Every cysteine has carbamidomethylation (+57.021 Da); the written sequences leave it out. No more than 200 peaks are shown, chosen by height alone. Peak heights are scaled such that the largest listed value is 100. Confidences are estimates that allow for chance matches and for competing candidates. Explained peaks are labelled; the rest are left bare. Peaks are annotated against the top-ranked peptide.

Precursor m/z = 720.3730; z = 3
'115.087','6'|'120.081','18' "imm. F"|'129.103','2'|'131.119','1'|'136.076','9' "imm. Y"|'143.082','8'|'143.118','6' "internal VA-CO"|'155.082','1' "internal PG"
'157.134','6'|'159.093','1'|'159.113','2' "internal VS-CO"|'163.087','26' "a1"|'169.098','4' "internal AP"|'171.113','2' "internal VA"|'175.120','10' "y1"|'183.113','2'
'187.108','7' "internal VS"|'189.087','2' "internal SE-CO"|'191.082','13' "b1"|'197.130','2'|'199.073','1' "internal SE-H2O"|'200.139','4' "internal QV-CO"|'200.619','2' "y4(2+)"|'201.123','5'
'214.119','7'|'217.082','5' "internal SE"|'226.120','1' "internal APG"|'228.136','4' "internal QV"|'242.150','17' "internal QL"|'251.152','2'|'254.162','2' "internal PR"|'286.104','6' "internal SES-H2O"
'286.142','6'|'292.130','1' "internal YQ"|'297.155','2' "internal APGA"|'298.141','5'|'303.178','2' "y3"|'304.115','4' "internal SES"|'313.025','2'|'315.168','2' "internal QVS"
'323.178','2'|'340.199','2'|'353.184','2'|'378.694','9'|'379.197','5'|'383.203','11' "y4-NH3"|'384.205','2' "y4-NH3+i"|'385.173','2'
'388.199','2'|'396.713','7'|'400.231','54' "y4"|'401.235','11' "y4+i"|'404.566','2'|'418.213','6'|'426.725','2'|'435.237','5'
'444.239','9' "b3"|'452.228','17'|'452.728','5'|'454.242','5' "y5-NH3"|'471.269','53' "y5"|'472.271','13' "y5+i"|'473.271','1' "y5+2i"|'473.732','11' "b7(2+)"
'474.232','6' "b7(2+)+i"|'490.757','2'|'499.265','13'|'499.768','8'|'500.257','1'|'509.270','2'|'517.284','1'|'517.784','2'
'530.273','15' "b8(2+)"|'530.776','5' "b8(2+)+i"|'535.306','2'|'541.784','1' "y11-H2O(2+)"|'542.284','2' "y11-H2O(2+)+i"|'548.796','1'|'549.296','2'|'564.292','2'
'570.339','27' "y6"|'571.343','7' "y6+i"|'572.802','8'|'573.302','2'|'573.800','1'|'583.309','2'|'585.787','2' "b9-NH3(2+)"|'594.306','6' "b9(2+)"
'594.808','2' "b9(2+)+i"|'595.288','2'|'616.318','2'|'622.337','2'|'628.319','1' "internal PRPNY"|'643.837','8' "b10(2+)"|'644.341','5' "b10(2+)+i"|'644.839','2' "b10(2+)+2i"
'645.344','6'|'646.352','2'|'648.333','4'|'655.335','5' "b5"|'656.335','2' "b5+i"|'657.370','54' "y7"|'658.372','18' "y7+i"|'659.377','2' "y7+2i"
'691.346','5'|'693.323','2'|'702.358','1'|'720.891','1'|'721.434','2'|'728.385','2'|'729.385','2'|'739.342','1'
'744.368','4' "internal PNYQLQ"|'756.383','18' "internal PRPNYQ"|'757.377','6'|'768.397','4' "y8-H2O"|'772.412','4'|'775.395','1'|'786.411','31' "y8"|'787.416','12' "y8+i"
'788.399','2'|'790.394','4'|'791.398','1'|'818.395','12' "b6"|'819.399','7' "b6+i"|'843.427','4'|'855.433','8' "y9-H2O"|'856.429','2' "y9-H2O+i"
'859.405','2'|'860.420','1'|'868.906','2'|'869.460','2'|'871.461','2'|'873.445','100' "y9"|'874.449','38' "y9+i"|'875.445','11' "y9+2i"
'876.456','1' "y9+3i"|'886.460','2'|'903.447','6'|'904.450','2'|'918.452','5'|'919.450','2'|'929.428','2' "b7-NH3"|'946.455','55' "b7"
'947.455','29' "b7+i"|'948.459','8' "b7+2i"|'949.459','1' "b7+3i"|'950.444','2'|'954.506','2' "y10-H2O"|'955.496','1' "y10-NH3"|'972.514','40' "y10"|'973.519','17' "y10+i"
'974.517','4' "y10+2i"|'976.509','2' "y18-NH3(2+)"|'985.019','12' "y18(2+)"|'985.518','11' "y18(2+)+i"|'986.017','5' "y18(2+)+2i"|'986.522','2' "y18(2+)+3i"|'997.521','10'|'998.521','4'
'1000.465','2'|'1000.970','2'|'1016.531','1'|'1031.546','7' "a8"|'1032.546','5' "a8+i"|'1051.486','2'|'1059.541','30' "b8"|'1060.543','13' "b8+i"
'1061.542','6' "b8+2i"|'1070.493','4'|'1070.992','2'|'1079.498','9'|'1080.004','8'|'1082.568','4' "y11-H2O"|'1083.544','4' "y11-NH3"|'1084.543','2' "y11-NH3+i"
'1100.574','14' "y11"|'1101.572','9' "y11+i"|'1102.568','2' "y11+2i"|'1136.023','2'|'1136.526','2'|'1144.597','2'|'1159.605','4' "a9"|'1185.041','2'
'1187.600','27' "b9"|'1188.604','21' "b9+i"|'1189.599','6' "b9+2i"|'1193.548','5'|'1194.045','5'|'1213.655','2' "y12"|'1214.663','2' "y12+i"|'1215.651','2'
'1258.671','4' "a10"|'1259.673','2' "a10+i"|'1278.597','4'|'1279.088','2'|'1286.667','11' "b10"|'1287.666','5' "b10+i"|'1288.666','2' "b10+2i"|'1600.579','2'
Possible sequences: {"[Carbamyl]-FPRPNYQLQVSESVAPGAR": "high"}
Elemental formula: C95H147N29O29
Theoretical neutral mass: 2158.0920 Da
Precursor mass error: +2.4 ppm
Cleavages seen: 15 of 18
Precursor neutral mass: 2158.097 Da
Order taken from the database: P2-R3, P4-N5, G17-A18

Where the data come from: The analysed material came from Homo sapiens. Proteins were digested with trypsin. Acquired with HCD fragmentation.